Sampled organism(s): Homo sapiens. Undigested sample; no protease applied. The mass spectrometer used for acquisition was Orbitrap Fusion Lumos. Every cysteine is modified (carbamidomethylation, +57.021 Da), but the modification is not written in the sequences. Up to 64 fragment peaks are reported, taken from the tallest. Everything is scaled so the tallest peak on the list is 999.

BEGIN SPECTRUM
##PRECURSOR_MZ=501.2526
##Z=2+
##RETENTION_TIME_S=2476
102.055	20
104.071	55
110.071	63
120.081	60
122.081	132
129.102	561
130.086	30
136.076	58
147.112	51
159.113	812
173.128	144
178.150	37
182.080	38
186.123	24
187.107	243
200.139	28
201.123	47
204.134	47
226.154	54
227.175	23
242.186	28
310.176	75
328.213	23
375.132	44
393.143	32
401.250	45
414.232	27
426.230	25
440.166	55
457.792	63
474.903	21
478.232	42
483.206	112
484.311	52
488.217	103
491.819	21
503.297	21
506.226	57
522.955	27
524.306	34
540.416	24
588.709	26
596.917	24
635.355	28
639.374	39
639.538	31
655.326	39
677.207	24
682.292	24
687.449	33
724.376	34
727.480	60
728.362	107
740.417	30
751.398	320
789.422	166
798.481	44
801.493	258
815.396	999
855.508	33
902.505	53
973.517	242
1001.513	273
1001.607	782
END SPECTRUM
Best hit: SVSGM(ox)TLKY [98%]
Mods: oxidation on M5
Theoretical neutral mass: 1000.4899 Da
Error: +0.7 ppm
Intensity explained: 38%
Bond coverage: 5 of 8
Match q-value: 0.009
From protein: Zinc finger MYM-type protein 4 (ZMYM4, Q5VZL5)
Protein positions: 1199-1207
Taxon: Homo sapiens
Interpreted peaks: 136.076: Imm-Y, 159.113: a2, 182.080: y1, 187.107: b2, 310.176: y2, 393.143: int(SGM(ox)T), 524.306: y4, 728.362: y6, 751.398: y7-CH4SO, 815.396: y7